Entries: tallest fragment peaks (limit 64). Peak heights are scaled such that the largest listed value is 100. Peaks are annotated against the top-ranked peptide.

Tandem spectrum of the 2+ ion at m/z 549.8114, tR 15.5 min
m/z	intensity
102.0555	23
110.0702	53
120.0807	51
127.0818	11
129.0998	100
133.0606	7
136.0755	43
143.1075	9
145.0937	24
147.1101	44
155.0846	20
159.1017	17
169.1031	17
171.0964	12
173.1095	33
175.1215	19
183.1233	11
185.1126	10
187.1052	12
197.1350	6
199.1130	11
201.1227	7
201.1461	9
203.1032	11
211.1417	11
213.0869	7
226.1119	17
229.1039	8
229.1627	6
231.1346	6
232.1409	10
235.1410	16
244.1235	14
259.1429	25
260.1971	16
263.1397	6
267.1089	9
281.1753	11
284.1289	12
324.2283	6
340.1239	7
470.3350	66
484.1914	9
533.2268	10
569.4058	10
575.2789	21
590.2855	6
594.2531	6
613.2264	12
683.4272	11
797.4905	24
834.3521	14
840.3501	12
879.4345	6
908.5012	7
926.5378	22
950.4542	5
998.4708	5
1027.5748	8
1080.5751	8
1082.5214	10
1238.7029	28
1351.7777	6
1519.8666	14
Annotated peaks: y1 at 147.1101, y2 at 260.1971, y4 at 470.3350, y5 at 569.4058, y7 at 797.4905, y8 at 926.5378, y9 at 1027.5748, b2-H2O at 155.0846, b3-H2O at 284.1289, internal PLI at 324.2283, imm E at 102.0555
Ranking:
* ATENNVPLIK, 0.99
Modifications: none
Formula: C48H83N13O16
Theoretical neutral mass: 1097.6081 Da
Precursor mass error: +0.2 ppm
Explained intensity: 24%
Bonds covered: 7 of 9
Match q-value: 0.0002
Observed mass: 1097.608 Da
Stretches of unproven order: P7-L8

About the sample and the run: Proteolytic enzyme: trypsin.